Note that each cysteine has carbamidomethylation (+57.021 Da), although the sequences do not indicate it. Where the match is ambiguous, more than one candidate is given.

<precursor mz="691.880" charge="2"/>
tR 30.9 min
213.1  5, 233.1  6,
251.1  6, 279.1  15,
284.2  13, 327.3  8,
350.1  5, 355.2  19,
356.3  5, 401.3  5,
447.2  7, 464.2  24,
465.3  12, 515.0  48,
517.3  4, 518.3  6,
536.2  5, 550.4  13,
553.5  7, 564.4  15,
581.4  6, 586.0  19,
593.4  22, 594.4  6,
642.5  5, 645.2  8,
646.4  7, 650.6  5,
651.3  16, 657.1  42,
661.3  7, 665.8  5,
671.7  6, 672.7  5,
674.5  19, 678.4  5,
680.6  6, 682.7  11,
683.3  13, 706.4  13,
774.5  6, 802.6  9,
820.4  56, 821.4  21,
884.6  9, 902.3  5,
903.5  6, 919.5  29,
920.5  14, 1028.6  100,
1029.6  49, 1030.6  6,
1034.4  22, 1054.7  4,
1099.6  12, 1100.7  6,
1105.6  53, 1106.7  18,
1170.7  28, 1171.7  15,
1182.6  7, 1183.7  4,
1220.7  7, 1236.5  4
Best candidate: LVAAPEGVEELQK
Probability: 99%
Theoretical neutral mass: 1381.7453 Da
Matched intensity: 41%
Bonds covered: 7 of 12
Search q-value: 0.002
Precursor neutral mass: 1381.745 Da
Peptide ends: one end was not made by the enzyme
What each peak is:
y9	1028.6
y9 M+1	1029.6
y9²⁺	515.0
y11	1170.7
b4	355.2
y11²⁺	586.0
y11 M+1	1171.7
y10²⁺	550.4
b3	284.2
y10	1099.6
prec-H2O²⁺	682.7
y7	802.6
a4	327.3
a6	553.5
y5	646.4
y10 M+1	1100.7
b6	581.4
b2	213.1
b4 M+1	356.3
y4	517.3
b12	1236.5

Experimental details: The sample derives from Bacillus subtilis subsp. subtilis str. 168. Conditions of this sample: strain: 168 trp+; material: cells (intracellular proteins); extract: Lys-C digest; method: LTQ Orbitrap Elite, CID. Fragmented by CID. Fragment m/z values are accurate only to about 0.5.